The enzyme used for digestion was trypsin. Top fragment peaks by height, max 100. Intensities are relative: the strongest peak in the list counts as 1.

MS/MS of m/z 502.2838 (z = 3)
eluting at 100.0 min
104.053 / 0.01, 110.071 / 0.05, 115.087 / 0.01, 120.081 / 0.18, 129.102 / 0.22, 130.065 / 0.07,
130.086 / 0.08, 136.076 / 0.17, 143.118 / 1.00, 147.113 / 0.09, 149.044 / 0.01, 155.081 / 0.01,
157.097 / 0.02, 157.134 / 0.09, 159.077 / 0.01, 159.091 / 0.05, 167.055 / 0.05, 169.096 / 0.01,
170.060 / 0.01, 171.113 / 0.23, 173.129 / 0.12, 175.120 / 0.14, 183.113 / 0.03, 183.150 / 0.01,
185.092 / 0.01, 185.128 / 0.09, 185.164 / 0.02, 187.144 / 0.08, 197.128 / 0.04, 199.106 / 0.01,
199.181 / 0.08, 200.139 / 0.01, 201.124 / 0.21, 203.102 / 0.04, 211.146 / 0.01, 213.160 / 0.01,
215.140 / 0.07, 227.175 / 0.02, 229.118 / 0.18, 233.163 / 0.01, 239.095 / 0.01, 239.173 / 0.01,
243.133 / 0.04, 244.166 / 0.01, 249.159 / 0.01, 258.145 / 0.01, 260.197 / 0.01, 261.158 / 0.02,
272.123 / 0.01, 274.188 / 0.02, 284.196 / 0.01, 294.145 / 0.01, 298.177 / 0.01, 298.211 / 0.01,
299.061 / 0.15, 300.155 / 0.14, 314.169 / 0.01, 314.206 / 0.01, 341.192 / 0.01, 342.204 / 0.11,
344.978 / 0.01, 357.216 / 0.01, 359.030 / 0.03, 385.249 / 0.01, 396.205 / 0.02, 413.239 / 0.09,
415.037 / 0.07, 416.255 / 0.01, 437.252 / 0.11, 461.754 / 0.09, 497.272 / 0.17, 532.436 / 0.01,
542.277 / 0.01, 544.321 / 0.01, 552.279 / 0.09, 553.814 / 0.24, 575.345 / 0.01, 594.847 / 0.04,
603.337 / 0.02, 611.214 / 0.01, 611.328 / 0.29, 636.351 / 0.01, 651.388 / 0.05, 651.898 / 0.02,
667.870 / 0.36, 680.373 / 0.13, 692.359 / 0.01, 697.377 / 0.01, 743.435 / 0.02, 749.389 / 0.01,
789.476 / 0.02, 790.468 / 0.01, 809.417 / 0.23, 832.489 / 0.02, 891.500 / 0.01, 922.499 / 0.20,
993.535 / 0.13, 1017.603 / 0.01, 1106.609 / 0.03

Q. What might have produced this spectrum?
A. GLLDLALEKDYVR (firm)

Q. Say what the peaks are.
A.
y1	175.12
y2	274.19
y3	437.25
y4	552.28
y5	680.37
y6	809.42
y7	922.50
y7^2	461.75
y8	993.54
y8^2	497.27
y9^2	553.81
y10^2	611.33
y11^2	667.87
b2	171.11
b3	284.20
y6-18^2	396.21
a2	143.12
internal LA-28	157.13
internal LA	185.13
internal LL-28	199.18
internal LD-28	201.12
internal LE-28	215.14
internal LL	227.18
internal LD	229.12
internal LE	243.13
internal EK	258.15
internal LAL	298.21
internal DLA	300.16
internal ALE	314.17
internal LLD	342.20
internal LDLA	413.24
imm Y	136.08

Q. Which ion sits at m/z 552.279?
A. m/z 552.279 is assigned as y4, that is, the last 4 residues (DYVR), charge 1+.

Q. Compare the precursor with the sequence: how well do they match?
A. Theoretical m/z 502.2838; mass error -0.1 ppm.

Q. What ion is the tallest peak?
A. m/z 143.118 represents a2, namely the first 2 residues (GL), charge 1+, minus CO.

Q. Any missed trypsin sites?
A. Number missed: 1, directly after K9.